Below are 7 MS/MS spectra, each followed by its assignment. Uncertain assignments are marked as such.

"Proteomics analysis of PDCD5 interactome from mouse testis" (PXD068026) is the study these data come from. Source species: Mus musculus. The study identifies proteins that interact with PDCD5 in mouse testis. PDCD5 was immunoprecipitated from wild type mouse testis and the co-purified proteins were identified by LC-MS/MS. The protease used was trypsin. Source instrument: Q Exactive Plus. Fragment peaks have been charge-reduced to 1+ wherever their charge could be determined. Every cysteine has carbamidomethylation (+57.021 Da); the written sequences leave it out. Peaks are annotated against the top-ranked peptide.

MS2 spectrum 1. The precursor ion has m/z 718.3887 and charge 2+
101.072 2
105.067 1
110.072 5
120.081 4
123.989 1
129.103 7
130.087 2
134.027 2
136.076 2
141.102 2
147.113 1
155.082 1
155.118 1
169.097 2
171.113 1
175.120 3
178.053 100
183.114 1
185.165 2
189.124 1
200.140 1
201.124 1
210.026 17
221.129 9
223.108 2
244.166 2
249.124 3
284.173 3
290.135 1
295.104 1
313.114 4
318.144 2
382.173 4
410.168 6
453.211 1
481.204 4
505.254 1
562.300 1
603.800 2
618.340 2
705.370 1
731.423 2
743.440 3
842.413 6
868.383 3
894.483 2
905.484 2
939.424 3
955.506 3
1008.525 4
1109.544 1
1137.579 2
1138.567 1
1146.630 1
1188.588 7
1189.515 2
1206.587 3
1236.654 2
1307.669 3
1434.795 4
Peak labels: 101.072 imm. Q, 136.076 imm. Y, 175.120 y(1), 183.114 b(2)-NH3, 200.140 b(2), 505.254 y(4), 618.340 y(5), 705.370 b(6), 731.423 y(6), 894.483 y(7), 1008.525 y(8), 1137.579 y(9), 1236.654 y(10), 1307.669 y(11)
Putative IDs:
- KAVENYLIQMAR [probable]

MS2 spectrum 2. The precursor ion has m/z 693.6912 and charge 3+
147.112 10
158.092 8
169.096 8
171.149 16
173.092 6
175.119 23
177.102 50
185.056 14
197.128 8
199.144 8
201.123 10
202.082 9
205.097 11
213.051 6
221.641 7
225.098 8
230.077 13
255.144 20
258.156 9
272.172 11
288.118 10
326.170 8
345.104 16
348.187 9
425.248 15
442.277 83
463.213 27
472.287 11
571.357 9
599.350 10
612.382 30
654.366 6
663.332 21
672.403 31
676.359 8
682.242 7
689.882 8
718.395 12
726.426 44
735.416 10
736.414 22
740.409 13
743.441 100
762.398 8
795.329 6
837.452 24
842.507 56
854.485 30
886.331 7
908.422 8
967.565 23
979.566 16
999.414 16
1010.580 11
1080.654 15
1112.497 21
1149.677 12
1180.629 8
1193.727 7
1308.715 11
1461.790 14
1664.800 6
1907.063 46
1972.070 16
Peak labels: 158.092 y(1)-NH3, 175.119 y(1), 177.102 a(2), 205.097 b(2), 221.641 y(4)^2, 425.248 y(4)-NH3, 442.277 y(4), 612.382 y(6), 726.426 y(7), 837.452 y(8)-NH3, 854.485 y(8), 886.331 b(8), 967.565 y(9), 999.414 b(9), 1080.654 y(10), 1112.497 b(10), 1193.727 y(11)
Putative IDs:
- GFDDEANHLLLQNGLPAVR [confident]

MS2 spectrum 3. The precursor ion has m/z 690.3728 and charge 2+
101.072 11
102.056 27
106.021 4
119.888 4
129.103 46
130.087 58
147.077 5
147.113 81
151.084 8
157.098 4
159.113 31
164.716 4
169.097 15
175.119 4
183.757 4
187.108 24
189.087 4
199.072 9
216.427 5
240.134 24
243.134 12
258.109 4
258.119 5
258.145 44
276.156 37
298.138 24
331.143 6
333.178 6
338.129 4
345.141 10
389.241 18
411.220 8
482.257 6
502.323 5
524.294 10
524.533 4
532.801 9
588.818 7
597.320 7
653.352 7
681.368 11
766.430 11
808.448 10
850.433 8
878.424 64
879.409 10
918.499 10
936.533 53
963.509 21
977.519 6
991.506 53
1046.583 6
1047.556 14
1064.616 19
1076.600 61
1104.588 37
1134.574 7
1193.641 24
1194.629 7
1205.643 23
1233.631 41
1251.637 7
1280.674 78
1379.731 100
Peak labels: 101.072 imm. Q, 102.056 imm. E, 129.103 y(1)-H2O, 130.087 y(1)-NH3, 147.113 y(1), 159.113 a(2), 169.097 b(2)-H2O, 187.108 b(2), 243.134 internal-LE, 258.109 internal-EQ, 258.145 y(2)-H2O, 276.156 y(2), 298.138 b(3)-H2O, 345.141 internal-SEQ, 389.241 y(3), 502.323 y(4), 524.294 y(9)-NH3^2, 532.801 y(9)^2, 588.818 y(10)-NH3^2, 597.320 y(10)^2, 653.352 y(5), 681.368 precursor-H2O^2, 766.430 y(6), 850.433 a(8), 878.424 b(8), 936.533 y(8), 963.509 a(9), 991.506 b(9), 1046.583 y(9)-H2O, 1047.556 y(9)-NH3, 1076.600 a(10), 1104.588 b(10), 1193.641 y(10), 1205.643 a(11), 1233.631 b(11), 1280.674 y(11)
Putative IDs:
- VSEQGLIEILEK with a sodium ion in place of a proton (+21.982 Da) (unlocalised) [probable]

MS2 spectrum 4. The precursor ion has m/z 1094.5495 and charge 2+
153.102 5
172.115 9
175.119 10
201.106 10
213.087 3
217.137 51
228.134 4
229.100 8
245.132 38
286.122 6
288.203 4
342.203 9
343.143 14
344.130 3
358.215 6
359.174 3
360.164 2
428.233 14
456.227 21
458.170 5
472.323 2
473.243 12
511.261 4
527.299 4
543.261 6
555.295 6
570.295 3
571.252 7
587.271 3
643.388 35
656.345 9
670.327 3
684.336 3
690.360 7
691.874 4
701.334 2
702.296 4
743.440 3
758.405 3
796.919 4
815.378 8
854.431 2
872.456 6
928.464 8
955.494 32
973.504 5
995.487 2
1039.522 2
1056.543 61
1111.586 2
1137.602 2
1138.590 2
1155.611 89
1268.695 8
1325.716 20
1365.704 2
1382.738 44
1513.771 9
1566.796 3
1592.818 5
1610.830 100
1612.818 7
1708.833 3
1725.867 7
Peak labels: nothing assigned
Putative IDs: no confident match

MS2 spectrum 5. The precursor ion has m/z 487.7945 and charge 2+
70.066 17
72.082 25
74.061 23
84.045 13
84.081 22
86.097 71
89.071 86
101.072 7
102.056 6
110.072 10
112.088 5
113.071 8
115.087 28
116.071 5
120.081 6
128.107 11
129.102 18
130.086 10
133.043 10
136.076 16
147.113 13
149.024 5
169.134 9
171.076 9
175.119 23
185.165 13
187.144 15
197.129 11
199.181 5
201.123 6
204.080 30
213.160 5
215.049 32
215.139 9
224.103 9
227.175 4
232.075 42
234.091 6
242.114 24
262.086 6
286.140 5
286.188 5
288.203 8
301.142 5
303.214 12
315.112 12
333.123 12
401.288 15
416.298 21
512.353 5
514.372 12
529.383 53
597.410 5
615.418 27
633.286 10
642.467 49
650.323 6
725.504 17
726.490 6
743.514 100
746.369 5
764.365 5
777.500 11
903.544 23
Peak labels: nothing assigned
Putative IDs: none found

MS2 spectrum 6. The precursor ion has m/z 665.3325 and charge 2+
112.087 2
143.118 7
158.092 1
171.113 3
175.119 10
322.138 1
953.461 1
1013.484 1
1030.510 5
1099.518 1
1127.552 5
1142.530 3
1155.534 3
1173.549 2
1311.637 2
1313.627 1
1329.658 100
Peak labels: 112.087 imm. R-NH3, 143.118 a(2), 158.092 y(1)-NH3, 171.113 b(2), 175.119 y(1), 322.138 b(3), 953.461 b(8), 1127.552 a(10), 1142.530 y(9)-NH3, 1155.534 b(10), 1329.658 precursor
Putative IDs:
- AVENYLIQMAR with a sodium ion in place of a proton (+21.982 Da) (unlocalised) [possible]

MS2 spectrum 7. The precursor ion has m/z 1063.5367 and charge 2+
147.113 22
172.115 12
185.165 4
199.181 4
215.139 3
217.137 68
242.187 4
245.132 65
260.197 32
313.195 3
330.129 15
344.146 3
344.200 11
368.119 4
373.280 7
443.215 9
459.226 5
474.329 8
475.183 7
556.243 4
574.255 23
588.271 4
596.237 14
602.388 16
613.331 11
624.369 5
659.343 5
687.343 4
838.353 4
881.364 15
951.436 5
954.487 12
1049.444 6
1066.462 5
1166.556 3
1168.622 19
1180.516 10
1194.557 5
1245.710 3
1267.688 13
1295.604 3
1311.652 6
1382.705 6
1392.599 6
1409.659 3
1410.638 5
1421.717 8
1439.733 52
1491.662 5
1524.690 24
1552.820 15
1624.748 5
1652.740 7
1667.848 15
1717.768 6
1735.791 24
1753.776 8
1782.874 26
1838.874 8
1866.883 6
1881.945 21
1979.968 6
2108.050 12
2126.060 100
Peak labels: 147.113 y(1), 215.139 internal-TI, 217.137 a(2), 242.187 y(2)-H2O, 245.132 b(2), 260.197 y(2), 330.129 internal-VDD, 344.146 internal-DDI, 344.200 b(3), 373.280 y(3), 443.215 internal-LVDD, 459.226 b(4), 474.329 y(4), 556.243 b(5)-H2O, 574.255 b(5), 602.388 y(6), 659.343 a(6), 687.343 b(6), 881.364 b(8), 1194.557 b(11), 1245.710 y(12), 1295.604 b(12), 1382.705 y(13), 1409.659 b(13), 1421.717 y(14)-H2O, 1439.733 y(14), 1524.690 b(14), 1552.820 y(15), 1624.748 a(16), 1652.740 b(16), 1667.848 y(16), 1735.791 b(17)-H2O, 1753.776 b(17), 1782.874 y(17), 1838.874 a(18), 1866.883 b(18), 1881.945 y(18), 1979.968 b(19), 2126.060 precursor
Putative IDs:
- MLVDDIGDVTITNDGATILK and a sodium ion in place of a proton (+21.982 Da), position not fixed by the fragments [probable]